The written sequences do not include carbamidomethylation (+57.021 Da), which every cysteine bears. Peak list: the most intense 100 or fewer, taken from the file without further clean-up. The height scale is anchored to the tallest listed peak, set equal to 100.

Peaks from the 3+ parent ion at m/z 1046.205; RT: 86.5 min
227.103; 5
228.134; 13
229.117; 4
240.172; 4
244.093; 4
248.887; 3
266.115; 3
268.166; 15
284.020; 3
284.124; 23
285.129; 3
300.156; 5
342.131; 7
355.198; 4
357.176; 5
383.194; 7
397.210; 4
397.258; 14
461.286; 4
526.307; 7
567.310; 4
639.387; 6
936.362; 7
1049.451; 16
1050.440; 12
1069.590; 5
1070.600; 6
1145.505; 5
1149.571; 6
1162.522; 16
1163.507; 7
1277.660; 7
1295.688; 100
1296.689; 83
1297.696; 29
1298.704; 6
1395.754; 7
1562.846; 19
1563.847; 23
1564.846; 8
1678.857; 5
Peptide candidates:
- LNEN[+0.9840]GYEDIIIAIDPAVPEDTTIIEHIK | moderate, 80%
- something else | very weak, 20%
Observed mass: 3135.593 Da
Peak annotations:
- internal-PE, 227.103
- b2, 228.134
- internal-DI, 229.117
- internal-NE, 244.093
- internal-PAV, 268.166
- internal-DPA, 284.124
- internal-DPA+i, 285.129
- internal-AID, 300.156
- internal-PED, 342.131
- b3, 357.176
- internal-DPAV, 383.194
- internal-AIDP, 397.210
- y3, 397.258
- y4, 526.307
- y5, 639.387
- b8, 936.362
- b9, 1049.451
- y9, 1069.590
- y9+i, 1070.600
- b10-17, 1145.505
- b10, 1162.522
- y11-18, 1277.660
- y11, 1295.688
- y11+i, 1296.689
- y11+2i, 1297.696
- y11+3i, 1298.704
- y14, 1562.846
- y14+i, 1563.847
- y14+2i, 1564.846

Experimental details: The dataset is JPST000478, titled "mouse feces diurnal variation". Sample organism: Mus musculus. The study examines diurnal variation of the mouse fecal metaproteome. Feces were collected at several time points of the day (T1–T3) on several days (D1–D3), apparently from several mice, and analysed by shotgun proteomics. Sample details: material: feces. The sample was digested using trypsin. For these measurements the instrument was Q Exactive.